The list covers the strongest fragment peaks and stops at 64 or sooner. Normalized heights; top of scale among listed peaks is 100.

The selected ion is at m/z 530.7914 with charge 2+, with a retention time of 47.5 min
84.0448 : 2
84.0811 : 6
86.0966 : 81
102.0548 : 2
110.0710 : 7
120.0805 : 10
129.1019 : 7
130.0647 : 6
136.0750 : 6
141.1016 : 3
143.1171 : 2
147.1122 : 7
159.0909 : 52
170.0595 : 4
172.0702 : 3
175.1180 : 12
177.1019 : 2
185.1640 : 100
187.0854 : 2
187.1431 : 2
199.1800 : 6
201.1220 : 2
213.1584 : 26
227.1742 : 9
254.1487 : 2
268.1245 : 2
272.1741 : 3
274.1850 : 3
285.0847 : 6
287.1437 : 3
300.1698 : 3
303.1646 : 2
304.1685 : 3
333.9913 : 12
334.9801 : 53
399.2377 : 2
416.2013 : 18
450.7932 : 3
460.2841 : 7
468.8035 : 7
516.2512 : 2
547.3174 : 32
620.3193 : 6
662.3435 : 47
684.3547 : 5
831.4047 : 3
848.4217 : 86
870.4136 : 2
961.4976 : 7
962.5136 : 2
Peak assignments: 175.12 [y1]; 274.19 [y2]; 460.28 [y4]; 547.32 [y5]; 662.34 [y6]; 848.42 [y7]; 961.50 [y8]; 213.16 [b2]; 399.24 [b3]; 416.20 [y7-NH3²⁺]; 185.16 [a2]; 272.17 [internal LW-CO]; 300.17 [internal LW]; 86.10 [L/I immonium]; 159.09 [W immonium]
Possible sequences:
1. VLWDSSVVR (firm, 99%)
PTMs: none | Chemical formula: C48H77N13O14 | Calculated monoisotopic mass: 1059.5713 Da | Intensity explained: 70% | Cleavages seen: 7 of 8 | From protein: U3 small nucleolar RNA-associated protein 20 (UTP20, P35194) | Position in protein: 727-735 | Species: Saccharomyces cerevisiae

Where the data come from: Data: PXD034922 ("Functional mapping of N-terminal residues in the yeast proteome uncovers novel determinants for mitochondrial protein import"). organism=Saccharomyces cerevisiae. Sample conditions: strain: BY4741; material: cells; genotype: MAK3-protein A tagged; treatment: bait Mak3p (NatC); extract: IgG affinity purification of translating ribosomes (sel-TRAP). Proteolysis: trypsin. Run on Q Exactive, fragmented with HCD.